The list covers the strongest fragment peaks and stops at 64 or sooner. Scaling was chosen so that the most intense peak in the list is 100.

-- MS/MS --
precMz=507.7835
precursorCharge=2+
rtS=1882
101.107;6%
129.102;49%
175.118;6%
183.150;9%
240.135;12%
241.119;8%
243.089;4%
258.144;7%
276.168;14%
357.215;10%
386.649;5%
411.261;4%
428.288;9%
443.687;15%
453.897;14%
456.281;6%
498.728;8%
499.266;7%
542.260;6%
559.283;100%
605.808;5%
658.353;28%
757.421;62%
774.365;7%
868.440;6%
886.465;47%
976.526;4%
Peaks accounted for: y1 at 175.118, y2 at 276.168, y5 at 559.283, y6 at 658.353, y7 at 757.421, y8 at 886.465, b2 at 258.144, b3 at 357.215, b4 at 456.281, y5-NH3 at 542.260, y8-H2O at 868.440, b2-H2O at 240.135, b2-NH3 at 241.119, a1 at 101.107, a4 at 428.288, precursor-NH3^2 at 499.266
Peptide call: KEVVPGETR
Est. probability: 0.99
Alternatives: none close
Monoisotopic mass: 1013.5506 Da
Mass error: +1.9 ppm
Intensity explained: 73%
Bond coverage: 6 of 8
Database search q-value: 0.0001
Observed mass: 1013.552 Da
Residues whose order the peaks leave open: P5-E7

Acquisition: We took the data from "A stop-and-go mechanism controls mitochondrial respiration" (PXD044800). Sample species: Saccharomyces cerevisiae. Conditions of this sample: material: mitochondria. Enzyme used for proteolysis: trypsin. The mass spectrometer used for acquisition was Orbitrap Exploris 480.